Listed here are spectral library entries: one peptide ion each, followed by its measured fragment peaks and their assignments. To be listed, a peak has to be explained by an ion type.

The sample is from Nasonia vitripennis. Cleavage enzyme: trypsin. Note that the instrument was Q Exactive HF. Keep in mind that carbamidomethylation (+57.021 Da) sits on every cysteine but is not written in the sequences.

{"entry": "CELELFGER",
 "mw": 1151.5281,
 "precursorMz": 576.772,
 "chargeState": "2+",
 "x": [84.045,86.097,102.055,120.081,133.043,158.092,175.118,215.139,243.132,262.085,272.069,290.080,311.172,361.182,403.162,508.250,567.764,568.261,621.334,732.362,733.353,750.376,863.459,992.499],
 "height": [125,999,122,401,193,23,219,119,80,353,55,536,19,167,160,287,59,72,336,24,27,431,604,33],
 "annotation": ["Imm-E-H2O","Imm-L/I","Imm-E","Imm-F","a(1)","y(1)-NH3","y(1)","int EL-CO","int EL","a(2)","b(2)-H2O","b(2)","y(5)++","y(3)","b(3)","y(4)","p-H2O++","p-NH3++","y(5)","y(6)-H2O","y(6)-NH3","y(6)","y(7)","y(8)"]}
Match confidence: secure, 99%

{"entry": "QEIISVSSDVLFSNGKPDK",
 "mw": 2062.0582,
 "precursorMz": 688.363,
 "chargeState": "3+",
 "x": [147.113,230.112,235.143,240.096,241.080,258.107,290.096,353.179,354.166,359.193,371.189,466.260,652.360,670.363,697.347,697.846,745.383,790.403,790.904,846.938,892.451,941.454,1005.532,1040.515,1104.596,1153.596,1393.688],
 "height": [388,113,361,103,85,336,94,212,227,465,118,183,196,246,305,326,542,386,450,200,999,326,496,310,254,100,202],
 "annotation": ["y(1)","a(2)","y(4)-H2O++","b(2)-H2O","b(2)-NH3","b(2)","int SSD","b(3)-H2O","b(3)-NH3","y(3)","b(3)","b(4)-H2O","b(6)-H2O","b(6)","y(13)++","y(13)++ isotope","y(7)","y(15)++","y(15)++ isotope","y(16)++","y(8)","b(9)-H2O","y(9)","b(10)-H2O","y(10)","b(11)-H2O","y(13)"]}
Match confidence: secure, 99%

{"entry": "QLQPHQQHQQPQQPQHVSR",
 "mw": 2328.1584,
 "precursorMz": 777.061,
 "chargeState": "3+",
 "x": [175.119,214.155,224.139,225.123,226.118,235.118,242.148,257.124,262.150,266.122,352.197,353.182,354.177,361.217,370.207,394.179,417.220,490.736,491.231,498.277,499.253,538.783,554.271,554.771,563.278,587.295,593.806,594.299,604.311,618.304,618.799,627.309,653.989,658.331,723.389,731.356,735.369,756.351,771.057,771.387,790.888,795.382,795.884,834.427,843.408,851.450,854.914,863.426,907.936,931.954,971.968,979.489,980.486,997.500,1036.006,1059.537,1076.558,1108.523,1125.550,1187.580,1204.625,1235.581,1236.583,1332.670,1469.739],
 "height": [75,231,153,109,75,44,195,27,108,22,179,119,90,87,163,28,22,38,40,98,41,282,28,155,122,31,75,38,44,93,391,43,93,39,636,29,90,31,273,687,37,41,46,29,86,205,82,72,29,126,126,113,972,37,192,40,999,44,34,38,150,36,141,45,33],
 "annotation": ["y(1)","a(2)","b(2)-H2O","b(2)-NH3","int QP","int PH","b(2)","int QQ","y(2)","int HQ","b(3)-H2O","b(3)-NH3","int QQP","y(3)","b(3)","int HQQ","y(7)-H2O++","b(8)-NH3++","int QPHQ","y(4)","b(8)++","y(9)++","b(9)-H2O++","b(9)-NH3++","b(9)++","b(5)-NH3","y(10)-H2O++","y(10)-NH3++","b(5)","b(10)-H2O++","b(10)-NH3++","b(10)++","y(16)+++","y(11)-NH3++","y(6)","b(12)-NH3++","y(12)++","int PHQQHQ","p-H2O+++","p-NH3+++","y(13)-NH3++","b(13)-NH3++","b(13)-NH3++ isotope","y(7)-NH3","b(7)-NH3","y(7)","y(14)-NH3++","y(14)++","b(15)-NH3++","y(15)++","y(16)-NH3++","y(8)","y(16)++","b(8)","y(17)-NH3++","y(9)-NH3","y(9)","b(9)-NH3","b(9)","y(10)-NH3","y(10)","b(10)-H2O","b(10)-NH3","y(11)","y(12)"]}
Match confidence: secure, 99%

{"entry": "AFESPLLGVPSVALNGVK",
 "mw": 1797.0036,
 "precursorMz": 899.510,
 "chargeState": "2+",
 "x": [129.102,130.086,147.112,157.133,183.149,185.091,185.128,191.117,199.070,211.144,217.082,219.112,228.170,277.117,298.176,299.172,324.227,348.154,355.196,364.148,381.252,411.257,417.242,427.216,435.185,468.279,480.316,530.332,532.234,601.367,617.328,627.310,645.324,682.423,700.426,740.392,758.406,787.463,815.429,866.495,867.500,884.518,896.472,914.499,983.592,1023.567,1040.607,1153.696,1266.769,1363.825],
 "height": [62,39,63,30,101,25,24,173,29,138,49,225,26,29,60,24,77,71,24,43,67,27,61,32,67,34,107,57,49,86,28,26,83,60,25,34,56,51,44,27,58,999,26,59,103,32,607,201,65,229],
 "annotation": ["y(1)-H2O","y(1)-NH3","y(1)","int AL-CO","int PL-CO","int SP","int AL","a(2)","int ES-H2O","int PL","int ES","b(2)","y(2)-H2O","int FE","int SPL","int ALN","int PLL","b(3)","int PSVA","int FES","int PLLG","int SPLL","y(4)","int ESPL","b(4)","int PSVAL","int PLLGV","y(5)","b(5)","y(6)","a(6)","b(6)-H2O","b(6)","y(14)++","y(7)","b(7)-H2O","b(7)","y(8)","b(8)","y(9)-H2O","y(9)-NH3","y(9)","b(9)-H2O","b(9)","y(10)","y(11)-NH3","y(11)","y(12)","y(13)","y(14)"]}
Match confidence: secure, 99%

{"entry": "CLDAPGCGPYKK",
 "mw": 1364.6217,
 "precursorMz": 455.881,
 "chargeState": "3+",
 "x": [127.087,129.102,130.086,133.043,136.075,147.113,155.081,159.076,187.071,201.123,229.120,233.127,246.127,261.124,268.165,274.121,275.206,292.165,315.112,318.145,389.148,405.206,442.174,446.239,453.728,460.183,489.244,535.322,546.760,592.344,752.371,809.395,906.450],
 "height": [26,646,243,341,250,337,71,209,67,83,43,48,787,21,28,96,72,25,31,22,152,62,30,24,999,145,190,81,139,151,80,215,233],
 "annotation": ["int PG-CO","y(1)-H2O","y(1)-NH3","a(1)","Imm-Y","y(1)","int PG","int DA-CO","int DA","int LD-CO","int LD","int PY-CO","a(2)","int PY","y(4)++","b(2)","y(2)","int YK","int PGC","int GPY","b(3)","y(7)++","b(4)-H2O","int GPYK","y(8)++","b(4)","y(9)++","y(4)","y(10)++","y(5)","y(6)","y(7)","y(8)"]}
Match confidence: secure, 99%